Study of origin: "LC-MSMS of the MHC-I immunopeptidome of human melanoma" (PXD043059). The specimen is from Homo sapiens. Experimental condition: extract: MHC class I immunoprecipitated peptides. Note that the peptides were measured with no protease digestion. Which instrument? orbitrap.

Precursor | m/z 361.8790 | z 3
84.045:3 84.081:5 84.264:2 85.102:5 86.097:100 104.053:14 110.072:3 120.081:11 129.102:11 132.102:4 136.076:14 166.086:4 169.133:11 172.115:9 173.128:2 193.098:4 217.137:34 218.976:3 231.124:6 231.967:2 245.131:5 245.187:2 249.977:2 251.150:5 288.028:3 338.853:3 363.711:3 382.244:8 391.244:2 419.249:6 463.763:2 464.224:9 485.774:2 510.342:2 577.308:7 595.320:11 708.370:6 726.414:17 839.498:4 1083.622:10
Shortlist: {"IMLSEKHLI": "secure, 99%"}
PTMs: none
Elemental formula: C49H86N12O13S
Share of listed intensity explained: 62%
Protein match: SH3KBP1-binding protein 1 (SHKBP1, Q8TBC3)
Organism: Homo sapiens
Neutral mass: 1082.615 Da
Ions assigned: 84.05 -> Imm-E-H2O, 84.08 -> Imm-K-NH3, 86.10 -> Imm-L/I, 104.05 -> Imm-M, 110.07 -> Imm-H, 132.10 -> y1+, 217.14 -> a2+, 245.13 -> b2+, 245.19 -> y2+, 251.15 -> int. HL, 363.71 -> y6++, 382.24 -> y3+, 485.77 -> y8++, 510.34 -> y4+, 726.41 -> y6+, 839.50 -> y7+, 1083.62 -> precursor+